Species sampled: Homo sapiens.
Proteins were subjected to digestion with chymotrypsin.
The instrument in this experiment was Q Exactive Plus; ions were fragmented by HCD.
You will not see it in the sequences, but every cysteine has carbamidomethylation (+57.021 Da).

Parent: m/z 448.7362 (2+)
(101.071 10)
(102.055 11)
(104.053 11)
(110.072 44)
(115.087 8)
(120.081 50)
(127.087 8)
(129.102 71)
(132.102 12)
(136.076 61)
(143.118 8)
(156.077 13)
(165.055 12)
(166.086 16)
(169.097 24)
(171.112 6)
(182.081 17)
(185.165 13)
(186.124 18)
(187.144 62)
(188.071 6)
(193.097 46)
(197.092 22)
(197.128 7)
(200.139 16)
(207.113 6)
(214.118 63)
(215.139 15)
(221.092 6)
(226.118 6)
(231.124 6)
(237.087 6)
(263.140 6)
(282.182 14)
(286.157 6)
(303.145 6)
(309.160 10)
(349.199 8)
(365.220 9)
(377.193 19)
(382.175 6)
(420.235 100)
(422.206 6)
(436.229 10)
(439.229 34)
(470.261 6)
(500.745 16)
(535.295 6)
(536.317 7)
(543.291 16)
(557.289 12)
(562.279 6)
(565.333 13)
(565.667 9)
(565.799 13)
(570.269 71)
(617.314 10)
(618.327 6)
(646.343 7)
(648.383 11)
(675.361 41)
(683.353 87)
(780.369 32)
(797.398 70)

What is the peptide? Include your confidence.
1. VNIMRTY (firm)

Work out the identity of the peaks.
104.05 imm. M
136.08 imm. Y
182.08 y1+
186.12 a2+
197.09 b2-NH3+
214.12 b2+
422.21 y3-NH3+
439.23 y3+
570.27 y4+
683.35 y5+
780.37 y6-NH3+
797.40 y6+

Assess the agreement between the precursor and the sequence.
The calculated value is m/z 448.7366, and the resulting error is -0.8 ppm.